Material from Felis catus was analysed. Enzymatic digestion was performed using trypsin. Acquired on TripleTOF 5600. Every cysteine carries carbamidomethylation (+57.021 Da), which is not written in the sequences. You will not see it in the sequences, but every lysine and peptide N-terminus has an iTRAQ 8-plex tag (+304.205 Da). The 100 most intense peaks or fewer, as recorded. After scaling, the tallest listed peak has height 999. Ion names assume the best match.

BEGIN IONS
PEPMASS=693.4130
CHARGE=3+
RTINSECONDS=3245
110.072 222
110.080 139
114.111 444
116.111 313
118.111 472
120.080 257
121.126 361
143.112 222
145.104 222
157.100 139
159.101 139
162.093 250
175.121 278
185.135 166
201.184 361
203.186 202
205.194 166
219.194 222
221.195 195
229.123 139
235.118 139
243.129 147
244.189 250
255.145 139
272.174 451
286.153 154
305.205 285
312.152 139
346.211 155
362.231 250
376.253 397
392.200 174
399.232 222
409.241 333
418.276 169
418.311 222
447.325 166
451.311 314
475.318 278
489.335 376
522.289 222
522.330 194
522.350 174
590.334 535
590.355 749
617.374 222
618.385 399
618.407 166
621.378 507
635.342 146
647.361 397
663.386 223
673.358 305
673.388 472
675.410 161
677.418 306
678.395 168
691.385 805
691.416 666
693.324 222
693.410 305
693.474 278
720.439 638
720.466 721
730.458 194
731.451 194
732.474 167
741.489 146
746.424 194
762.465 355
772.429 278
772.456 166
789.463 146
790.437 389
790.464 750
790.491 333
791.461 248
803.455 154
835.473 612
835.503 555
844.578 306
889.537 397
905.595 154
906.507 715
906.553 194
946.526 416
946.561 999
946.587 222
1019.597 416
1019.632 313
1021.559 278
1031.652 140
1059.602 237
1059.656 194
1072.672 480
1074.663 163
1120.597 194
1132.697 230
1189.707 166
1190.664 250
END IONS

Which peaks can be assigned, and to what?
- H immonium, 110.07
- reporter ion, 114.11
- reporter ion, 116.11
- reporter ion, 118.11
- y1, 175.12
- y2-17, 255.15
- y2, 272.17
- b1, 362.23
- y3-17, 392.20
- y7-18^2+, 409.24
- a2, 447.33
- b2, 475.32
- b3, 590.36
- y5, 621.38
- b4-18, 673.39
- b4, 691.39
- y6, 720.44
- a5, 762.47
- b5-18, 772.46
- b5, 790.46
- b5 isotope, 791.46
- y7, 835.47
- b6, 889.54
- y8, 906.51
- b7, 946.56
- y9, 1019.60
- b8, 1059.66
- y10, 1132.70
- y11, 1189.71

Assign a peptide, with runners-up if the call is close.
GLDTVVGLLADVVLHPR - almost certain, 99%

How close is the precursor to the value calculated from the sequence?
A theoretical m/z of 693.4140 puts the error at -1.5 ppm.

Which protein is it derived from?
Alpha-MPP (PMPCA, A0ABI8A4T2), residues 161 to 177.

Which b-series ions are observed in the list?
b1, b2, b3, b4, b5, b6, b7 and b8.

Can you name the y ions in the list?
y1, y2, y5, y6, y7, y8, y9, y10 and y11.